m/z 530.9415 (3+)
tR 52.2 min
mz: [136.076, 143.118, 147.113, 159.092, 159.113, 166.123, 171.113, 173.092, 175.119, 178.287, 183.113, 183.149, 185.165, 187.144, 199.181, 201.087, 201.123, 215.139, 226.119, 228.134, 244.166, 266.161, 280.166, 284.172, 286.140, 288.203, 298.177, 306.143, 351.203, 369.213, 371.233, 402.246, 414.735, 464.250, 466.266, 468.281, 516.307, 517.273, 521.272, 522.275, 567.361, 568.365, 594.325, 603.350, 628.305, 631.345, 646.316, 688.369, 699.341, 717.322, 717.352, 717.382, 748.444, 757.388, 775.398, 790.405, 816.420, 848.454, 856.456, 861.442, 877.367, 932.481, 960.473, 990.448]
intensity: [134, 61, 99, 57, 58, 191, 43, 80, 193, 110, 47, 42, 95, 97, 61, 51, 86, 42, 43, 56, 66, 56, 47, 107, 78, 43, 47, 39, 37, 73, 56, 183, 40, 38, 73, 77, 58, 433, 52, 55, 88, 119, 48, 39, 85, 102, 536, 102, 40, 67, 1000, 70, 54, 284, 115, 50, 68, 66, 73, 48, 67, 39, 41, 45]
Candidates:
* YPVTAVGSVAEDNLR (0.99)
Mods: none | Theoretical neutral mass: 1589.8049 Da | Bond coverage: 9 of 14 | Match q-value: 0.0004 | Source protein: PTS system glucitol/sorbitol-specific EIIA component (srlB, P05706) | Species: Escherichia coli | Measured neutral mass: 1589.803 Da | Order taken from the database: Y1-V6
Assigned peaks: 717.352 = y6, 646.316 = y5, 517.273 = y4, 757.388 = b8-H2O, 175.119 = y1, 402.246 = y3, 136.076 = Imm-Y, 775.398 = b8, 631.345 = b6, 688.369 = b7, 201.123 = int(VT), 628.305 = y5-H2O, 173.092 = int(TA), 468.281 = int(PVTAV), 369.213 = int(PVTA), 856.456 = b9-H2O, 816.420 = y7, 143.118 = int(AV-CO), 228.134 = int(NL), 521.272 = y10-H2O++, 201.087 = int(AE), 183.113 = int(VT-H2O), 280.166 = int(PVT-H2O), 298.177 = int(PVT), 171.113 = int(AV), 288.203 = y2, 960.473 = y9, 699.341 = y6-H2O, 603.350 = a6

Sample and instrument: Sample from Escherichia coli. The sample: run type: fraction series; strain: K12; material: affinity pull-down eluate from cell lysate; genotype: SPA-tagged nusG; treatment: anti-FLAG pull-down, bait NusG; extract: sulfo-SDA crosslinked tryptic peptides, peptide size exclusion fraction; fraction: SEC fraction 10. Protein cleavage by trypsin. Data were collected on Orbitrap Fusion Lumos.